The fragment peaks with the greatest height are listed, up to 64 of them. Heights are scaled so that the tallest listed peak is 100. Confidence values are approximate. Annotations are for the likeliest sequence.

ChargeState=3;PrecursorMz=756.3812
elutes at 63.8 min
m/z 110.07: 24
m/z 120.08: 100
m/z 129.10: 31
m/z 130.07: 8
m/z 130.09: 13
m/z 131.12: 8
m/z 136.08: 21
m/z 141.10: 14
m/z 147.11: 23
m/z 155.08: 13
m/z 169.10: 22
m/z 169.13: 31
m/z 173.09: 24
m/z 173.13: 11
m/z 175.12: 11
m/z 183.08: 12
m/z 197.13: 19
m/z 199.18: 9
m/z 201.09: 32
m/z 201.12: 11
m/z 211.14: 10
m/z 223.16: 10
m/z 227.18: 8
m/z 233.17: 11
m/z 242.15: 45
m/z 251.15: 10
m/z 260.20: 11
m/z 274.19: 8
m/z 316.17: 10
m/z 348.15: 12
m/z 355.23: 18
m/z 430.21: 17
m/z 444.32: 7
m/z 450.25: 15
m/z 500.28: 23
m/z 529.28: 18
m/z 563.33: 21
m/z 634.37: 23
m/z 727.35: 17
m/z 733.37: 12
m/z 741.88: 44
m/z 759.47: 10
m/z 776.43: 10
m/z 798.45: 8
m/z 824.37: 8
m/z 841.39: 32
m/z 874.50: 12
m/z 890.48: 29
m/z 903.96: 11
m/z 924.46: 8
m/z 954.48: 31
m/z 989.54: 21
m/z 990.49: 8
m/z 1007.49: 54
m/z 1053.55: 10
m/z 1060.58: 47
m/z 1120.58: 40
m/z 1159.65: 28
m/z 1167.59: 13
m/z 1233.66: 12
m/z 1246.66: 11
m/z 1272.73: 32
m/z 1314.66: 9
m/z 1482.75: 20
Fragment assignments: 120.08 = imm F; 129.10 = y1-H2O; 130.09 = y1-NH3; 147.11 = y1; 173.09 = a2; 183.08 = b2-H2O; 201.09 = b2; 260.20 = y2; 348.15 = b3; 444.32 = y4; 759.47 = y7; 874.50 = y8; 903.96 = y17^2+; 1246.66 = y12
Suggested sequence: EAFLSTEDKGDSLDSVEALIK
ID confidence: 90%
Mods: none | Molecular formula: C98H159N23O38 | Precursor mass error: +0.1 ppm | Explained intensity: 25% | Bond coverage: 9 of 20 | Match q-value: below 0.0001 | Protein's organism: Oryctolagus cuniculus | Observed mass: 2266.122 Da | Order not fixed by the main ion series: E1-A2, S5-K9, G10-L13, S15-E17, A18-L19
Probably mixed in: HIAQLAGNSDLILPVPAFNVINGGSHAGNK [z=4] - 251.15 = b2; 450.25 = b4; 563.33 = b5; 634.37 = b6; 727.35 = y8; 841.39 = y9; 954.48 = y10; 1007.49 = b10; 1053.55 = y11; 1120.58 = b11; 1167.59 = y12; 1233.66 = b12; 1314.66 = y13; 1482.75 = y15

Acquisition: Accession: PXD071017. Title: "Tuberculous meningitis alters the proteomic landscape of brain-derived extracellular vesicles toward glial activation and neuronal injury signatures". Derived from Oryctolagus cuniculus. The sample: material: brain-derived extracellular vesicles. The proteins had been digested by trypsin. For these measurements the instrument was Orbitrap Exploris 240.